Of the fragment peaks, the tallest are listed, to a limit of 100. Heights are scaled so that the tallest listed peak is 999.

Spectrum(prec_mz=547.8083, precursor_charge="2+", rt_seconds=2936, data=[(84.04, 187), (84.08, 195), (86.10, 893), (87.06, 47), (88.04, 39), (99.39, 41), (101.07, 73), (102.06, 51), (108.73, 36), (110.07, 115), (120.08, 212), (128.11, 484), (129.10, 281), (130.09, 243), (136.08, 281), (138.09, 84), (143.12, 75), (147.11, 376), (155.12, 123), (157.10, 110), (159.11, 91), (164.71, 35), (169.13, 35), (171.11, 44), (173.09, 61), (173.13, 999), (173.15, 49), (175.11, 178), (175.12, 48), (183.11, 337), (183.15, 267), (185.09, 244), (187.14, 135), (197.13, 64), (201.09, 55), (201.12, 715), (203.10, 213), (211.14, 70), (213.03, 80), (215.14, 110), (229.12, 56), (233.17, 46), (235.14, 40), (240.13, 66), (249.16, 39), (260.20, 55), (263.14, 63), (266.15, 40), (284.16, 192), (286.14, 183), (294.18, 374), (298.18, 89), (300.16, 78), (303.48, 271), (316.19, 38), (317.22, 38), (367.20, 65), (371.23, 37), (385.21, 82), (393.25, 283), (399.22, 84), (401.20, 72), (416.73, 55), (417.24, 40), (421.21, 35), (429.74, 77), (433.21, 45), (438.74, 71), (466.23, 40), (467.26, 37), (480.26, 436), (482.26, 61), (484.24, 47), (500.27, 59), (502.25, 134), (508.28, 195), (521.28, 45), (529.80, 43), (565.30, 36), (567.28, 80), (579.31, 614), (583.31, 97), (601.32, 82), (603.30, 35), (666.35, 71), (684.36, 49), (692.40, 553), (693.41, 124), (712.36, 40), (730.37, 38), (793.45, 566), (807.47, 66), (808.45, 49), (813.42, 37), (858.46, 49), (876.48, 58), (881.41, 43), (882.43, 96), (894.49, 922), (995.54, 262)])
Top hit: VTTTIADVFK
Estimated confidence: 0.99
PTMs: none | Calculated mass: 1093.6019 Da | Share of listed intensity explained: 65% | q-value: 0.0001 | Observed mass: 1093.602 Da | Order not fixed by the main ion series: none
Peak assignments: 84.08 imm K-NH3, 86.10 imm L/I, 88.04 imm D, 120.08 imm F, 129.10 y1-H2O, 130.09 y1-NH3, 147.11 y1, 173.13 a2, 175.11 internal TT-CO, 183.11 b2-H2O, 185.09 internal TT-H2O, 187.14 internal TI-CO, 197.13 internal TI-H2O, 201.12 b2, 203.10 internal TT, 215.14 internal TI, 284.16 b3-H2O, 286.14 internal ADV, 294.18 y2, 298.18 internal TTI-H2O, 300.16 internal IAD, 316.19 internal TTI, 385.21 b4-H2O, 393.25 y3, 399.22 internal IADV, 401.20 internal TIAD, 433.21 internal ADVF, 438.74 y8-H2O++, 508.28 y4, 579.31 y5, 684.36 b7-H2O, 692.40 y6, 793.45 y7, 876.48 y8-H2O, 894.49 y8, 995.54 y9

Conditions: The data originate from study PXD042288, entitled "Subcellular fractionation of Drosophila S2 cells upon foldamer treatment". Source organism: Drosophila melanogaster. Cells were separated with a subcellular protein fractionation kit with an adapted MNase step, then digested by iST with SP3. Peptides were run on nanoLC C18 with a 50-min gradient and DDA on a Q Exactive HF or Orbitrap Exploris 480. Proteins were proteolysed with trypsin. Acquired on Q Exactive HF with HCD.